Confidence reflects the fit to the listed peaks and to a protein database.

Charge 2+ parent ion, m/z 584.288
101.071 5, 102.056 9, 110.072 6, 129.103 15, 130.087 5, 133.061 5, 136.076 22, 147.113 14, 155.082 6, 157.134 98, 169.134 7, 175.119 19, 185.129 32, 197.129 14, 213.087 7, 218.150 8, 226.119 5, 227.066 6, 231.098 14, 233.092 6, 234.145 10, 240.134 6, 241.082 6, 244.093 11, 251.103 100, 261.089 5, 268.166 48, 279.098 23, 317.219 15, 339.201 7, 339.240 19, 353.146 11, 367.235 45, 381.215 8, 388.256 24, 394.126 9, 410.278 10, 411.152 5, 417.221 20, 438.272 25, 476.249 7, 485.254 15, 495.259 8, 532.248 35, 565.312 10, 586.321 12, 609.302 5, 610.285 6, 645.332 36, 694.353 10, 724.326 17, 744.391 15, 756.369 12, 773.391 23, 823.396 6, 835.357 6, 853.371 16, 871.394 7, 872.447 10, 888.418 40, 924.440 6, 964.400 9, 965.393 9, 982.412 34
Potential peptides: {"(pyro)-QSPGAGTPAAAEK": "90%"}
Calculated mass: 1166.5568 Da; Share of listed intensity explained: 13%; Neutral mass: 1166.561 Da; Order taken from the database: Q1-S2, G6-T7, P8-E12
Marked peaks:
101.071 5 <imm(Q)>, 102.056 9 <imm(E)>, 110.072 6 <none>, 129.103 15 <y1-H2O>, 130.087 5 <y1-NH3>, 133.061 5 <none>, 136.076 22 <none>, 147.113 14 <y1>, 155.082 6 <none>, 157.134 98 <none>, 169.134 7 <none>, 175.119 19 <none>, 185.129 32 <none>, 197.129 14 <none>, 213.087 7 <none>, 218.150 8 <none>, 226.119 5 <none>, 227.066 6 <none>, 231.098 14 <none>, 233.092 6 <none>, 234.145 10 <none>, 240.134 6 <none>, 241.082 6 <none>, 244.093 11 <none>, 251.103 100 <none>, 261.089 5 <none>, 268.166 48 <none>, 279.098 23 <b3-NH3>, 317.219 15 <none>, 339.201 7 <none>, 339.240 19 <none>, 353.146 11 <b4>, 367.235 45 <none>, 381.215 8 <none>, 388.256 24 <none>, 394.126 9 <none>, 410.278 10 <none>, 411.152 5 <none>, 417.221 20 <none>, 438.272 25 <none>, 476.249 7 <y11-H2O²⁺>, 485.254 15 <y11²⁺>, 495.259 8 <none>, 532.248 35 <none>, 565.312 10 <none>, 586.321 12 <y6>, 609.302 5 <none>, 610.285 6 <none>, 645.332 36 <none>, 694.353 10 <none>, 724.326 17 <none>, 744.391 15 <y8>, 756.369 12 <none>, 773.391 23 <none>, 823.396 6 <none>, 835.357 6 <none>, 853.371 16 <none>, 871.394 7 <none>, 872.447 10 <y10>, 888.418 40 <none>, 924.440 6 <none>, 964.400 9 <none>, 965.393 9 <none>, 982.412 34 <none>
Looks chimeric with: DYDQLDNQR, 2+, precursor 583.76. Ions: y1 = 175.119, b3 = 394.126, y3 = 417.221, y4 = 532.248, y5 = 645.332, y6 = 773.391, y7 = 888.418

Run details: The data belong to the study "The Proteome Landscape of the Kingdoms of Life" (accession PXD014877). Sample conditions: organism: Gallus gallus; fraction: high-pH fraction 7. The enzyme used for digestion was trypsin. The fragmentation method was HCD, and the measurements were made on Q Exactive.